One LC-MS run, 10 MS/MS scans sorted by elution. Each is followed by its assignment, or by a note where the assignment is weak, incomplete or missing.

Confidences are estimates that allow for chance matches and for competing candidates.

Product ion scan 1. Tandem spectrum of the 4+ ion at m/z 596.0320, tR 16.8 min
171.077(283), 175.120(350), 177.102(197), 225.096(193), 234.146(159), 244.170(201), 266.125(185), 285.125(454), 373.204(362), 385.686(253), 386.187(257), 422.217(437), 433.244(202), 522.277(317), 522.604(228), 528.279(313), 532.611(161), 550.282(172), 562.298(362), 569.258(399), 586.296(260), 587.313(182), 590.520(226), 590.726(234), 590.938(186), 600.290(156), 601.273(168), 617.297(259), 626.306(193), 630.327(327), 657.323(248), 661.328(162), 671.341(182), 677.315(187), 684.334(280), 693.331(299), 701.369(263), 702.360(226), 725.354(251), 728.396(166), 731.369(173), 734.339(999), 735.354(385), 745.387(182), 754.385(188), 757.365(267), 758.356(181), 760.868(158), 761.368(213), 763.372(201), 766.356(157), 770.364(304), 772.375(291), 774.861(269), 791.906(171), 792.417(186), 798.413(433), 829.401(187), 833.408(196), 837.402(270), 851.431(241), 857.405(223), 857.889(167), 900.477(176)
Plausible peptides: unidentified

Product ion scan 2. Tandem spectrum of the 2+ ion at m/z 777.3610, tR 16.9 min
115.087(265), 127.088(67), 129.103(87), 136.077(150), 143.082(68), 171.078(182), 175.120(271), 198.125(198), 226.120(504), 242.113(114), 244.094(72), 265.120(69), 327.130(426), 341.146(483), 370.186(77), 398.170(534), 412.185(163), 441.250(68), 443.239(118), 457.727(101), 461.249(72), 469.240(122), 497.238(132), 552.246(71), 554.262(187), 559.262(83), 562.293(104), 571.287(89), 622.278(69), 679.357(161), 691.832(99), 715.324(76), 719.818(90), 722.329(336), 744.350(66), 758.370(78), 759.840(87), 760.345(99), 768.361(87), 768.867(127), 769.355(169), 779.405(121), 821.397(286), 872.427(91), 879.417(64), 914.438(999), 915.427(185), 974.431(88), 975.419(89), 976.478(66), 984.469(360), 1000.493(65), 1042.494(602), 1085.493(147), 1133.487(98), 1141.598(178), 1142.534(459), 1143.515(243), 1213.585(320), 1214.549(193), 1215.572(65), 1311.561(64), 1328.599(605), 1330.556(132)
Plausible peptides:
#1 PQDAGTYVC(cam)TATNR (0.99)
Precursor mass error: +8.6 ppm | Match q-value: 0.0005 | Protein match: Basement membrane-specific heparan sulfate proteoglycan core protein (HSPG2, P98160) | Residues: 3633-3646 | Species: Homo sapiens
Identified fragments:
115.087(265) ?, 127.088(67) ?, 129.103(87) ?, 136.077(150) immonium Y, 143.082(68) ?, 171.078(182) ?, 175.120(271) y1, 198.125(198) a2, 226.120(504) b2, 242.113(114) ?, 244.094(72) int. QD, 265.120(69) int. TY, 327.130(426) ?, 341.146(483) b3, 370.186(77) ?, 398.170(534) ?, 412.185(163) b4, 441.250(68) ?, 443.239(118) y4-H2O, 457.727(101) ?, 461.249(72) y4, 469.240(122) ?, 497.238(132) ?, 552.246(71) b6-H2O, 554.262(187) ?, 559.262(83) ?, 562.293(104) y5, 571.287(89) ?, 622.278(69) ?, 679.357(161) ?, 691.832(99) ?, 715.324(76) ?, 719.818(90) ?, 722.329(336) y6, 744.350(66) ?, 758.370(78) ?, 759.840(87) ?, 760.345(99) ?, 768.361(87) precursor-H2O²⁺, 768.867(127) precursor-H2O²⁺ iso1, 769.355(169) ?, 779.405(121) ?, 821.397(286) y7, 872.427(91) ?, 879.417(64) ?, 914.438(999) ?, 915.427(185) ?, 974.431(88) ?, 975.419(89) ?, 976.478(66) ?, 984.469(360) y8, 1000.493(65) ?, 1042.494(602) ?, 1085.493(147) ?, 1133.487(98) ?, 1141.598(178) ?, 1142.534(459) y10, 1143.515(243) ?, 1213.585(320) ?, 1214.549(193) ?, 1215.572(65) ?, 1311.561(64) y12-NH3, 1328.599(605) y12, 1330.556(132) ?

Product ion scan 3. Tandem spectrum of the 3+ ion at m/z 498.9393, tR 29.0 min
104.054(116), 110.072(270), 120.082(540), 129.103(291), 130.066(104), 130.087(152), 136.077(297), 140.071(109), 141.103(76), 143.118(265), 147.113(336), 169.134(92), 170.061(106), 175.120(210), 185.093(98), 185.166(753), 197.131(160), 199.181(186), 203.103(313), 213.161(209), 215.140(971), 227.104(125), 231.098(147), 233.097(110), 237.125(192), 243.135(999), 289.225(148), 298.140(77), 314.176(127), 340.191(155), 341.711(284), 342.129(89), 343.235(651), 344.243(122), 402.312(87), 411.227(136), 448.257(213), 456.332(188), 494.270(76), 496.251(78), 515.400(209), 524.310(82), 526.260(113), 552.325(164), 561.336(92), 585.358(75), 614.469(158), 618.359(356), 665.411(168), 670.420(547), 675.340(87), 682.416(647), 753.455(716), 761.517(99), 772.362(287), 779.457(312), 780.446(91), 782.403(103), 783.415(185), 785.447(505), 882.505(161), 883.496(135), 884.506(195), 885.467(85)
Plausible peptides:
#1 TEMENEFVLIK(me)K (0.75)
Identified fragments:
104.054(116) immonium M, 110.072(270) ?, 120.082(540) immonium F, 129.103(291) y1-H2O, 130.066(104) ?, 130.087(152) y1-NH3, 136.077(297) ?, 140.071(109) ?, 141.103(76) ?, 143.118(265) ?, 147.113(336) y1, 169.134(92) ?, 170.061(106) ?, 175.120(210) ?, 185.093(98) ?, 185.166(753) ?, 197.131(160) ?, 199.181(186) ?, 203.103(313) a2, 213.161(209) ?, 215.140(971) ?, 227.104(125) ?, 231.098(147) b2, 233.097(110) ?, 237.125(192) ?, 243.135(999) ?, 289.225(148) y2, 298.140(77) ?, 314.176(127) ?, 340.191(155) ?, 341.711(284) ?, 342.129(89) ?, 343.235(651) ?, 344.243(122) ?, 402.312(87) y3, 411.227(136) ?, 448.257(213) ?, 456.332(188) ?, 494.270(76) ?, 496.251(78) ?, 515.400(209) y4, 524.310(82) ?, 526.260(113) ?, 552.325(164) ?, 561.336(92) ?, 585.358(75) ?, 614.469(158) y5, 618.359(356) ?, 665.411(168) ?, 670.420(547) ?, 675.340(87) ?, 682.416(647) ?, 753.455(716) ?, 761.517(99) y6, 772.362(287) ?, 779.457(312) ?, 780.446(91) ?, 782.403(103) ?, 783.415(185) ?, 785.447(505) ?, 882.505(161) ?, 883.496(135) ?, 884.506(195) ?, 885.467(85) ?

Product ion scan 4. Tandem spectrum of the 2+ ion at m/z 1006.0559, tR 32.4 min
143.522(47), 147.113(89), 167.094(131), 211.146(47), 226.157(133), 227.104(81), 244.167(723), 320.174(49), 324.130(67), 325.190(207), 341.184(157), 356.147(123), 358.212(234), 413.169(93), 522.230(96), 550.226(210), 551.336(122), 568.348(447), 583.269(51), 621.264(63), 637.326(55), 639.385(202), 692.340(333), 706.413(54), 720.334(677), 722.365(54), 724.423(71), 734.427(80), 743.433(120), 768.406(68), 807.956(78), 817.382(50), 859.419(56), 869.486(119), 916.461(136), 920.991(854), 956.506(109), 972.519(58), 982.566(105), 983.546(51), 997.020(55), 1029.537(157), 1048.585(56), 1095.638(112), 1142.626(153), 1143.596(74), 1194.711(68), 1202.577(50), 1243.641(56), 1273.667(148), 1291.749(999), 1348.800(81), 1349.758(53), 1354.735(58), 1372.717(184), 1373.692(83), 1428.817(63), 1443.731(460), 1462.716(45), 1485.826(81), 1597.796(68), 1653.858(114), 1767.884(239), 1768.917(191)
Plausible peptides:
#1 VAPEEH(cam)PVLLTEAPLNPK (0.65)
#2 VAPEE(cam)HPVLLTEAPLNPK (0.05)
Identified fragments (best match):
143.522(47) ?, 147.113(89) y1, 167.094(131) ?, 211.146(47) int. PL, 226.157(133) y2-H2O, 227.104(81) int. PE, 244.167(723) y2, 320.174(49) ?, 324.130(67) int. EH(cam), 325.190(207) int. PLN, 341.184(157) y3-NH3, 356.147(123) int. PEE, 358.212(234) y3, 413.169(93) ?, 522.230(96) ?, 550.226(210) int. PEEH(cam), 551.336(122) ?, 568.348(447) y5, 583.269(51) ?, 621.264(63) ?, 637.326(55) ?, 639.385(202) y6, 692.340(333) a6, 706.413(54) ?, 720.334(677) b6, 722.365(54) b13²⁺, 724.423(71) ?, 734.427(80) y13-H2O²⁺, 743.433(120) y13²⁺, 768.406(68) ?, 807.956(78) y14²⁺, 817.382(50) b7, 859.419(56) ?, 869.486(119) y8, 916.461(136) b8, 920.991(854) y16²⁺, 956.506(109) y17²⁺, 972.519(58) ?, 982.566(105) y9, 983.546(51) ?, 997.020(55) ?, 1029.537(157) b9, 1048.585(56) ?, 1095.638(112) y10, 1142.626(153) b10, 1143.596(74) ?, 1194.711(68) y11, 1202.577(50) ?, 1243.641(56) ?, 1273.667(148) ?, 1291.749(999) y12, 1348.800(81) ?, 1349.758(53) ?, 1354.735(58) ?, 1372.717(184) b12, 1373.692(83) ?, 1428.817(63) ?, 1443.731(460) b13, 1462.716(45) ?, 1485.826(81) y13, 1597.796(68) ?, 1653.858(114) b15, 1767.884(239) ?, 1768.917(191) ?

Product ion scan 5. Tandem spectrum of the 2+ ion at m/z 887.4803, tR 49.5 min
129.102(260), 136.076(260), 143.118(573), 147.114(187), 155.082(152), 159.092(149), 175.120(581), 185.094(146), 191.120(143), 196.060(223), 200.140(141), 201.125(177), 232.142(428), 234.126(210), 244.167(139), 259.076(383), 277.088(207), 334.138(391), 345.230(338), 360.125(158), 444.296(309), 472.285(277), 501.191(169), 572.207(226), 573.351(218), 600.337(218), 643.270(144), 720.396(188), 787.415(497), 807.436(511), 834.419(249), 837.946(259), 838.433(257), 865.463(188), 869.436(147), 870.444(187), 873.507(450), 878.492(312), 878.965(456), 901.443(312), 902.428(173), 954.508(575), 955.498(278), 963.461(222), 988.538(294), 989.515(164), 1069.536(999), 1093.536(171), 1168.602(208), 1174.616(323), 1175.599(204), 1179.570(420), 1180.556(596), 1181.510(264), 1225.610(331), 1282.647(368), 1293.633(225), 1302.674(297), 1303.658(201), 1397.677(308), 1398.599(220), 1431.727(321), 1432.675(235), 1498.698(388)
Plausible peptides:
#1 VTK(me)EQWDTIEELIR (0.90)
Precursor mass error: +8.6 ppm | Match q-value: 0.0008 | Protein match: 2,4-dienoyl-CoA reductase [(3E)-enoyl-CoA-producing], mitochondrial (DECR1, Q16698) | Residues: 317-330 | Species: Homo sapiens
Identified fragments:
129.102(260) ?, 136.076(260) ?, 143.118(573) ?, 147.114(187) ?, 155.082(152) ?, 159.092(149) immonium W, 175.120(581) y1, 185.094(146) ?, 191.120(143) ?, 196.060(223) ?, 200.140(141) ?, 201.125(177) b2, 232.142(428) ?, 234.126(210) ?, 244.167(139) ?, 259.076(383) ?, 277.088(207) ?, 334.138(391) ?, 345.230(338) ?, 360.125(158) ?, 444.296(309) ?, 472.285(277) b4, 501.191(169) ?, 572.207(226) ?, 573.351(218) ?, 600.337(218) b5, 643.270(144) ?, 720.396(188) ?, 787.415(497) y12²⁺, 807.436(511) ?, 834.419(249) ?, 837.946(259) y13²⁺, 838.433(257) ?, 865.463(188) ?, 869.436(147) ?, 870.444(187) ?, 873.507(450) y7, 878.492(312) ?, 878.965(456) precursor-NH3²⁺, 901.443(312) b7, 902.428(173) ?, 954.508(575) ?, 955.498(278) ?, 963.461(222) ?, 988.538(294) y8, 989.515(164) ?, 1069.536(999) ?, 1093.536(171) ?, 1168.602(208) ?, 1174.616(323) y9, 1175.599(204) ?, 1179.570(420) ?, 1180.556(596) ?, 1181.510(264) ?, 1225.610(331) ?, 1282.647(368) ?, 1293.633(225) ?, 1302.674(297) y10, 1303.658(201) ?, 1397.677(308) ?, 1398.599(220) ?, 1431.727(321) y11, 1432.675(235) ?, 1498.698(388) ?

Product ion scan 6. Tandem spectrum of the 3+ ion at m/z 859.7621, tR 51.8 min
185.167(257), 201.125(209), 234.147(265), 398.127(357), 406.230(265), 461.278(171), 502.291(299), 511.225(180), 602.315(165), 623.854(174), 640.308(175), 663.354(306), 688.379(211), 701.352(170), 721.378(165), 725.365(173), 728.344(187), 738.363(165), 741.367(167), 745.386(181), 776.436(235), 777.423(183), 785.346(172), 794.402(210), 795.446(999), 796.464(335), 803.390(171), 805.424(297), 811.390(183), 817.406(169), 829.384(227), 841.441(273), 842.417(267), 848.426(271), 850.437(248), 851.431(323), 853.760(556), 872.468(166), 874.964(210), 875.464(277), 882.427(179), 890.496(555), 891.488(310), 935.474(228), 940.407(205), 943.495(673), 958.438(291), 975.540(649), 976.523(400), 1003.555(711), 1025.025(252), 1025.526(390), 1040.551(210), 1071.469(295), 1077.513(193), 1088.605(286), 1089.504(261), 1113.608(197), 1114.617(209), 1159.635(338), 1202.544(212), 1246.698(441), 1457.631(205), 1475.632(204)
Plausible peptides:
#1 EGNDLYHEMIESGVINLK(me)DATSK (0.65)
#2 EGNDLYHEMIESGVINLKD(me)ATSK (0.20)
Protein match: ATP synthase F(1) complex subunit beta, mitochondrial (ATP5F1B, P06576) | Residues: 242-264 | Species: Homo sapiens
Identified fragments (best match):
185.167(257) ?, 201.125(209) ?, 234.147(265) y2, 398.127(357) b4-H2O, 406.230(265) y4, 461.278(171) ?, 502.291(299) y9²⁺, 511.225(180) ?, 602.315(165) ?, 623.854(174) y12²⁺, 640.308(175) ?, 663.354(306) y6, 688.379(211) y13²⁺, 701.352(170) ?, 721.378(165) ?, 725.365(173) ?, 728.344(187) ?, 738.363(165) ?, 741.367(167) ?, 745.386(181) ?, 776.436(235) y7, 777.423(183) ?, 785.346(172) ?, 794.402(210) ?, 795.446(999) ?, 796.464(335) ?, 803.390(171) ?, 805.424(297) ?, 811.390(183) ?, 817.406(169) ?, 829.384(227) ?, 841.441(273) ?, 842.417(267) ?, 848.426(271) ?, 850.437(248) ?, 851.431(323) ?, 853.760(556) precursor-H2O³⁺, 872.468(166) y8-H2O, 874.964(210) y16²⁺, 875.464(277) y16²⁺ iso1, 882.427(179) ?, 890.496(555) y8, 891.488(310) ?, 935.474(228) ?, 940.407(205) ?, 943.495(673) y17²⁺, 958.438(291) ?, 975.540(649) ?, 976.523(400) ?, 1003.555(711) ?, 1025.025(252) y18²⁺, 1025.526(390) y18²⁺ iso1, 1040.551(210) ?, 1071.469(295) ?, 1077.513(193) b19-H2O²⁺, 1088.605(286) ?, 1089.504(261) ?, 1113.608(197) ?, 1114.617(209) ?, 1159.635(338) ?, 1202.544(212) ?, 1246.698(441) y12, 1457.631(205) ?, 1475.632(204) b13

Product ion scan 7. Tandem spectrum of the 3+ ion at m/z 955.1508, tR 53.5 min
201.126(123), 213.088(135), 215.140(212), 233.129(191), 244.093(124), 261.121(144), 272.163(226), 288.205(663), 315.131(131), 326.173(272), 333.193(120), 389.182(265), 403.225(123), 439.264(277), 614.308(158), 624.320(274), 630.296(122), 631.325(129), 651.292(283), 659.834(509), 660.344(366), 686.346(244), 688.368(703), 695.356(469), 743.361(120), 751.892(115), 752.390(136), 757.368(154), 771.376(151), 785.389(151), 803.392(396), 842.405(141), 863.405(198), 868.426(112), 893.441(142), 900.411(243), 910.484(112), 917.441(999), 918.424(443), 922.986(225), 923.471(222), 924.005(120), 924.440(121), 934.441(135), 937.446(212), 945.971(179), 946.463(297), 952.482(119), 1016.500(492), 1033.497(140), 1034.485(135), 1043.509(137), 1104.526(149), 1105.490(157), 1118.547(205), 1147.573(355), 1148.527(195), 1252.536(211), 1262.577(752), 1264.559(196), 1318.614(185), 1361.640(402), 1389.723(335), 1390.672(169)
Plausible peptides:
#1 TLGLYGK(me)DQQEAALVDMVNDGVEDLR (0.55)
#2 TLGLYGKD(me)QQEAALVDMVNDGVEDLR (0.15)
#3 TLGLYGKDQQE(me)AALVDMVNDGVEDLR (0.15)
Protein match: Glutathione S-transferase P (GSTP1, P09211) | Residues: 76-101 | Species: Homo sapiens
Identified fragments (best match):
201.126(123) ?, 213.088(135) ?, 215.140(212) b2, 233.129(191) ?, 244.093(124) int. DQ, 261.121(144) ?, 272.163(226) b3, 288.205(663) y2, 315.131(131) ?, 326.173(272) ?, 333.193(120) ?, 389.182(265) ?, 403.225(123) y3, 439.264(277) ?, 614.308(158) y5-NH3, 624.320(274) b11²⁺, 630.296(122) ?, 631.325(129) ?, 651.292(283) ?, 659.834(509) b12²⁺, 660.344(366) ?, 686.346(244) b13-H2O²⁺, 688.368(703) y6, 695.356(469) b13²⁺, 743.361(120) ?, 751.892(115) b14²⁺, 752.390(136) b14²⁺ iso1, 757.368(154) ?, 771.376(151) ?, 785.389(151) y7-H2O, 803.392(396) y7, 842.405(141) ?, 863.405(198) ?, 868.426(112) ?, 893.441(142) ?, 900.411(243) y8-NH3, 910.484(112) ?, 917.441(999) y8, 918.424(443) ?, 922.986(225) ?, 923.471(222) ?, 924.005(120) ?, 924.440(121) ?, 934.441(135) ?, 937.446(212) y17²⁺, 945.971(179) ?, 946.463(297) ?, 952.482(119) ?, 1016.500(492) y9, 1033.497(140) ?, 1034.485(135) ?, 1043.509(137) ?, 1104.526(149) ?, 1105.490(157) ?, 1118.547(205) ?, 1147.573(355) ?, 1148.527(195) ?, 1252.536(211) ?, 1262.577(752) y11, 1264.559(196) ?, 1318.614(185) ?, 1361.640(402) y12, 1389.723(335) b13, 1390.672(169) ?

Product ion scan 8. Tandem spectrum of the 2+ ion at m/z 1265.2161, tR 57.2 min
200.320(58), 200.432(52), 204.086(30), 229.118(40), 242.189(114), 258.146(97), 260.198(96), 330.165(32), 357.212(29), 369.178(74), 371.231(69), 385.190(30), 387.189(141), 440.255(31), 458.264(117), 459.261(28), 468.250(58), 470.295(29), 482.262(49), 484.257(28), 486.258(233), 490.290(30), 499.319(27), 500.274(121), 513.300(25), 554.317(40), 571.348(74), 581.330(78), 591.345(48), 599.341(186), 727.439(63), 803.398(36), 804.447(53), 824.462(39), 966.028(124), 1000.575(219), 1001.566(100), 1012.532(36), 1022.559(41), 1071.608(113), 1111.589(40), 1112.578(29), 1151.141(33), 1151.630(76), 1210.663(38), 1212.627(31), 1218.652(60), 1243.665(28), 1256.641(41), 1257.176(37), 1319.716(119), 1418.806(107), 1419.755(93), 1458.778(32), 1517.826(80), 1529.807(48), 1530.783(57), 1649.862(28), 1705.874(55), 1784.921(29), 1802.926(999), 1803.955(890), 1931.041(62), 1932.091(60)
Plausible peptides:
#1 VETGVLKPGMVVTFAPVNVTTEVK(me) (0.75)
#2 VETGVLKPGMVVTFAPVNVTTE(me)VK (0.10)
Identified fragments (best match):
200.320(58) ?, 200.432(52) ?, 204.086(30) ?, 229.118(40) b2, 242.189(114) y2-H2O, 258.146(97) int. TGV, 260.198(96) y2, 330.165(32) b3, 357.212(29) ?, 369.178(74) b4-H2O, 371.231(69) y3-H2O, 385.190(30) int. PGMV, 387.189(141) b4, 440.255(31) ?, 458.264(117) a5, 459.261(28) ?, 468.250(58) b5-H2O, 470.295(29) ?, 482.262(49) ?, 484.257(28) int. PGMVV, 486.258(233) b5, 490.290(30) y4, 499.319(27) ?, 500.274(121) ?, 513.300(25) ?, 554.317(40) ?, 571.348(74) a6, 581.330(78) b6-H2O, 591.345(48) y5, 599.341(186) b6, 727.439(63) b7, 803.398(36) ?, 804.447(53) y7, 824.462(39) ?, 966.028(124) y18²⁺, 1000.575(219) y9, 1001.566(100) ?, 1012.532(36) b10, 1022.559(41) y19²⁺, 1071.608(113) y10, 1111.589(40) ?, 1112.578(29) ?, 1151.141(33) y22²⁺, 1151.630(76) ?, 1210.663(38) b12, 1212.627(31) ?, 1218.652(60) y11, 1243.665(28) ?, 1256.641(41) ?, 1257.176(37) ?, 1319.716(119) y12, 1418.806(107) y13, 1419.755(93) ?, 1458.778(32) b14, 1517.826(80) ?, 1529.807(48) ?, 1530.783(57) ?, 1649.862(28) ?, 1705.874(55) ?, 1784.921(29) ?, 1802.926(999) ?, 1803.955(890) ?, 1931.041(62) y18, 1932.091(60) ?

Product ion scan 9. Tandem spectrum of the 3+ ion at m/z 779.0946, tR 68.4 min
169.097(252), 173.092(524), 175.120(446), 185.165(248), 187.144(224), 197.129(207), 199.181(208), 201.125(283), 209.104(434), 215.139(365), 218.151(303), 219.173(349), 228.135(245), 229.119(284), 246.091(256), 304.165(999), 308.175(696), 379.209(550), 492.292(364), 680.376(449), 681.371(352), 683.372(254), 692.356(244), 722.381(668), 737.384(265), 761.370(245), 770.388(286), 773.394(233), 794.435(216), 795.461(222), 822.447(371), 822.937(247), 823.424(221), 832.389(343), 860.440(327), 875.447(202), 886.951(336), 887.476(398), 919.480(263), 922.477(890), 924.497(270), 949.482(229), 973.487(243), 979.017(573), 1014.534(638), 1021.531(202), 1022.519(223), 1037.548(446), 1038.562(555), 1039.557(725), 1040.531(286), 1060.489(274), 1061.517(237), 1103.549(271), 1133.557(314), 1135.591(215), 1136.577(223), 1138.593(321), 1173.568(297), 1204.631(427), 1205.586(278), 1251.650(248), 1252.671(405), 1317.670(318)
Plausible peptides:
#1 VAHALAEGLGVIAC(cam)IGEK(me)LDER (0.55)
#2 VAHALAEGLGVIAC(cam)IGE(me)KLDER (0.20)
#3 VAHALAEGLGVIAC(cam)IGEKLD(me)ER (0.15)
Protein match: Triosephosphate isomerase (TPI1, P60174) | Residues: 114-135 | Species: Homo sapiens
Identified fragments (best match):
169.097(252) ?, 173.092(524) ?, 175.120(446) y1, 185.165(248) ?, 187.144(224) ?, 197.129(207) ?, 199.181(208) ?, 201.125(283) ?, 209.104(434) ?, 215.139(365) ?, 218.151(303) ?, 219.173(349) ?, 228.135(245) int. GLG, 229.119(284) ?, 246.091(256) ?, 304.165(999) y2, 308.175(696) b3, 379.209(550) b4, 492.292(364) b5, 680.376(449) ?, 681.371(352) ?, 683.372(254) ?, 692.356(244) b7, 722.381(668) y20³⁺, 737.384(265) y13²⁺, 761.370(245) ?, 770.388(286) ?, 773.394(233) precursor-NH3³⁺, 794.435(216) ?, 795.461(222) ?, 822.447(371) y15²⁺, 822.937(247) ?, 823.424(221) ?, 832.389(343) ?, 860.440(327) y7, 875.447(202) ?, 886.951(336) y16²⁺, 887.476(398) ?, 919.480(263) b10, 922.477(890) y17²⁺, 924.497(270) ?, 949.482(229) ?, 973.487(243) ?, 979.017(573) y18²⁺, 1014.534(638) y19²⁺, 1021.531(202) ?, 1022.519(223) ?, 1037.548(446) ?, 1038.562(555) ?, 1039.557(725) ?, 1040.531(286) ?, 1060.489(274) ?, 1061.517(237) ?, 1103.549(271) ?, 1133.557(314) y9, 1135.591(215) ?, 1136.577(223) ?, 1138.593(321) ?, 1173.568(297) ?, 1204.631(427) ?, 1205.586(278) ?, 1251.650(248) ?, 1252.671(405) ?, 1317.670(318) y11

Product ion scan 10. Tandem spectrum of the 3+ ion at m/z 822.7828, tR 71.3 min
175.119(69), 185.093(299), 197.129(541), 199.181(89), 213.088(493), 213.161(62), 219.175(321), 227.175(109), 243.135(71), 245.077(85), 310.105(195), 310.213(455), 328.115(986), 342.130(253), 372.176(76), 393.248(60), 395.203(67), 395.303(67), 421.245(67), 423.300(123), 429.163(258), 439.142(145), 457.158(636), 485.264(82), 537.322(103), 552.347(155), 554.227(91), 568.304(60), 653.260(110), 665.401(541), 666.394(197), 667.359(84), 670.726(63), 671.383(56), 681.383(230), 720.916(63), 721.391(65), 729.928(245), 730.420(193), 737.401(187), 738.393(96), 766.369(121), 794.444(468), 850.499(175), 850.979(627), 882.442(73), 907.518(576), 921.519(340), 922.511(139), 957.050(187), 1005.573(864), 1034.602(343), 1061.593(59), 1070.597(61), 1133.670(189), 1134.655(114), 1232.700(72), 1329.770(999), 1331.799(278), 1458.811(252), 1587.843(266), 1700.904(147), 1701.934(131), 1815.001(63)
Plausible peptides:
#1 DPDEPVLLEEPVVLALAEK(me)YGR (0.85)
Precursor mass error: +8.6 ppm | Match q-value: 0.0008 | Protein match: Aldo-keto reductase family 1 member A1 (AKR1A1, P14550) | Residues: 222-243 | Species: Homo sapiens
Identified fragments:
175.119(69) y1, 185.093(299) a2, 197.129(541) int. PV, 199.181(89) int. LL-CO, 213.088(493) b2, 213.161(62) int. VL, 219.175(321) ?, 227.175(109) int. LL, 243.135(71) int. LE, 245.077(85) int. DE, 310.105(195) b3-H2O, 310.213(455) int. PVL, 328.115(986) b3, 342.130(253) int. PDE, 372.176(76) int. LEE, 393.248(60) ?, 395.203(67) y3, 395.303(67) ?, 421.245(67) ?, 423.300(123) int. PVLL, 429.163(258) a4, 439.142(145) b4-H2O, 457.158(636) b4, 485.264(82) int. LLEE, 537.322(103) y4, 552.347(155) ?, 554.227(91) ?, 568.304(60) ?, 653.260(110) ?, 665.401(541) y12²⁺, 666.394(197) ?, 667.359(84) ?, 670.726(63) ?, 671.383(56) ?, 681.383(230) int. PVLLEE, 720.916(63) y13-H2O²⁺, 721.391(65) ?, 729.928(245) y13²⁺, 730.420(193) ?, 737.401(187) y6, 738.393(96) ?, 766.369(121) b7, 794.444(468) y14²⁺, 850.499(175) ?, 850.979(627) y15²⁺, 882.442(73) ?, 907.518(576) y16²⁺, 921.519(340) y8, 922.511(139) ?, 957.050(187) y17²⁺, 1005.573(864) y18²⁺, 1034.602(343) y9, 1061.593(59) y19-NH3²⁺, 1070.597(61) ?, 1133.670(189) y10, 1134.655(114) ?, 1232.700(72) ?, 1329.770(999) y12, 1331.799(278) ?, 1458.811(252) y13, 1587.843(266) y14, 1700.904(147) ?, 1701.934(131) ?, 1815.001(63) ?

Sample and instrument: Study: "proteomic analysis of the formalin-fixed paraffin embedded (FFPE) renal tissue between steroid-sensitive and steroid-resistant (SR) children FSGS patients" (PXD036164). Organism: Homo sapiens. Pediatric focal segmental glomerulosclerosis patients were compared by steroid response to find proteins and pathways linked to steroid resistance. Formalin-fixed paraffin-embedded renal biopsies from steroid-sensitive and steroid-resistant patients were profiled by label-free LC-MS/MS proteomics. Conditions of this sample: material: kidney biopsy, formalin-fixed paraffin-embedded; clinical group: focal segmental glomerulosclerosis (children). Cleavage enzyme: trypsin. Spectra from Q Exactive HF, fragmentation method HCD.